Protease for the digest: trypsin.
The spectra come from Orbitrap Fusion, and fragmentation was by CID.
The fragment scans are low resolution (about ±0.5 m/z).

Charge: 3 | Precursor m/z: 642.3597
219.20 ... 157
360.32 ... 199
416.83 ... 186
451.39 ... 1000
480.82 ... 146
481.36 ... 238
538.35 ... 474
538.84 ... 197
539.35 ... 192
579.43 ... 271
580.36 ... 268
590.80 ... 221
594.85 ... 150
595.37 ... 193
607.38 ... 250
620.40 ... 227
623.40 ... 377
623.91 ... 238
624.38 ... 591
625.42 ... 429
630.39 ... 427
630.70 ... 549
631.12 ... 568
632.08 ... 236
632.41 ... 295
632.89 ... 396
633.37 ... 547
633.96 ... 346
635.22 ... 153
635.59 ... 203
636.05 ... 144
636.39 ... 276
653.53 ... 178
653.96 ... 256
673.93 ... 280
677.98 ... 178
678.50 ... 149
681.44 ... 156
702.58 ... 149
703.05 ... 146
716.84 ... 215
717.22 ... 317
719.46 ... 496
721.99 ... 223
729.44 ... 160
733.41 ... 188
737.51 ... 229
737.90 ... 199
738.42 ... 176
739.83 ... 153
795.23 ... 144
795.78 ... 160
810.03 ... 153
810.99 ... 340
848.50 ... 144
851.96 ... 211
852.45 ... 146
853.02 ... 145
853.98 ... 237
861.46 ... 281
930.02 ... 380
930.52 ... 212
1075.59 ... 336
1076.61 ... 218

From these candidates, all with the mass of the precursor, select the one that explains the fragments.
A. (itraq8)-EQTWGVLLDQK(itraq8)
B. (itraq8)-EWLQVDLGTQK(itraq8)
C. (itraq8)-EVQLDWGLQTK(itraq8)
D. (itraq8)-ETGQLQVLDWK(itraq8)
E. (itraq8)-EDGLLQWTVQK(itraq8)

B. Count the b and y ions that match: 5 for A, 8 for B, 3 for C, 1 for D and 4 for E.

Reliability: 99%
Peak identities:
451.39 y1
579.43 y2
737.51 y4
653.53 y9^2+
620.40 b2
733.41 b3
861.46 b4
480.82 b5^2+
1075.59 b6
538.35 b6^2+
594.85 b7^2+
623.40 b8^2+
673.93 b9^2+
1076.61 b6 isotope